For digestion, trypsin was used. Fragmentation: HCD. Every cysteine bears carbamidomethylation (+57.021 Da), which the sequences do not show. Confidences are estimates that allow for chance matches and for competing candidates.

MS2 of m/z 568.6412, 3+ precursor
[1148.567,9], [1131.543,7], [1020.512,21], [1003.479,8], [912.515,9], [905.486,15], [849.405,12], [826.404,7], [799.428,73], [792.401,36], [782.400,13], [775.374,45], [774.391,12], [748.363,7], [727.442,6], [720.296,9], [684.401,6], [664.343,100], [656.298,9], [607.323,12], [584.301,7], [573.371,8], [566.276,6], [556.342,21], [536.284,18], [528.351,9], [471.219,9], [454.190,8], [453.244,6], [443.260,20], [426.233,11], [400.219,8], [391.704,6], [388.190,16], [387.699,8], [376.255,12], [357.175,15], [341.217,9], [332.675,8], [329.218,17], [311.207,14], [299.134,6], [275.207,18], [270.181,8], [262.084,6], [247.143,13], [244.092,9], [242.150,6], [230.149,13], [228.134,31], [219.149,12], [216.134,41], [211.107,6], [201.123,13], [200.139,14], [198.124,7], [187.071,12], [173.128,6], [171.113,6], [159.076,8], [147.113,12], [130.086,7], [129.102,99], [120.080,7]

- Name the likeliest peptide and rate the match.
  SKINLQDLQGACTKK [99%]

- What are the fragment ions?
  129.10 [y1-H2O] | 130.09 [y1-NH3] | 147.11 [y1] | 198.12 [b2-H2O] | 200.14 [int IN-CO] | 216.13 [b2] | 228.13 [int IN] | 230.15 [int TK] | 242.15 [int LQ] | 244.09 [int QD] | 262.08 [int CT] | 275.21 [y2] | 311.21 [b3-H2O] | 329.22 [b3] | 332.68 [y6^2] | 341.22 [int INL] | 357.18 [int LQD] | 376.26 [y3] | 387.70 [y7-H2O^2] | 388.19 [y7-NH3^2] | 391.70 [b7-NH3^2] | 400.22 [b7^2] | 426.23 [b4-NH3] | 443.26 [b4] | 453.24 [y8^2] | 471.22 [int NLQD] | 528.35 [a5] | 536.28 [y4] | 556.34 [b5] | 566.28 [y10-NH3^2] | 607.32 [y5] | 664.34 [y6] | 684.40 [b6] | 774.39 [y7-H2O] | 775.37 [y7-NH3] | 782.40 [b7-NH3] | 792.40 [y7] | 799.43 [b7] | 905.49 [y8] | 912.52 [b8] | 1003.48 [y9-NH3] | 1020.51 [y9] | 1131.54 [y10-NH3] | 1148.57 [y10]

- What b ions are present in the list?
  b2, b3, b4, b5, b6, b7 and b8.

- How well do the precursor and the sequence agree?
  We calculate m/z 568.6418, so the error is -1.1 ppm.

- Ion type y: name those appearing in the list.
  y1, y2, y3, y4, y5, y6, y7, y8, y9 and y10.